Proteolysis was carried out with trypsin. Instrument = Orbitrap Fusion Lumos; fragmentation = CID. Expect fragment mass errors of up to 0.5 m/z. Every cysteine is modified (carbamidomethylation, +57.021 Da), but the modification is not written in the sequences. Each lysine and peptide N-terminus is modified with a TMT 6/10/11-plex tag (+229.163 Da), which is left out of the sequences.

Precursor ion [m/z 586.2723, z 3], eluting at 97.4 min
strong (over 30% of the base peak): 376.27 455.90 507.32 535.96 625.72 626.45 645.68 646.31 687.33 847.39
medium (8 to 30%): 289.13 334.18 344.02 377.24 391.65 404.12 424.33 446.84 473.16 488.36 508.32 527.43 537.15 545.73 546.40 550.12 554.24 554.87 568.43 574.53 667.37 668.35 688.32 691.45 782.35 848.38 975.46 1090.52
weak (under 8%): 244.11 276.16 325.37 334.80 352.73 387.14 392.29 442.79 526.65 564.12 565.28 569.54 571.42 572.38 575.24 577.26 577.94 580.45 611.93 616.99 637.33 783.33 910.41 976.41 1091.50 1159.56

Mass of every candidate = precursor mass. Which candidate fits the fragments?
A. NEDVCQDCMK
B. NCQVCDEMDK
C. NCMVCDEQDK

Answer: A

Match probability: 99%
Peak annotations:
mz,ion
334.18,y3 2+
376.27,y1
377.24,y1 iso1
391.65,y4 2+
424.33,b5 2+
446.84,y5-H2O 2+
455.90,y5 2+
473.16,b2
488.36,b6 2+
507.32,y2
508.32,y2 iso1
535.96,y6 2+
545.73,b7 2+
625.72,b8 2+
667.37,y3
668.35,y3 iso1
687.33,b4
688.32,b4 iso1
691.45,b9 2+
782.35,y4
783.33,y4 iso1
847.39,b5
848.38,b5 iso1
910.41,y5
975.46,b6
976.41,b6 iso1
1090.52,b7
1091.50,b7 iso1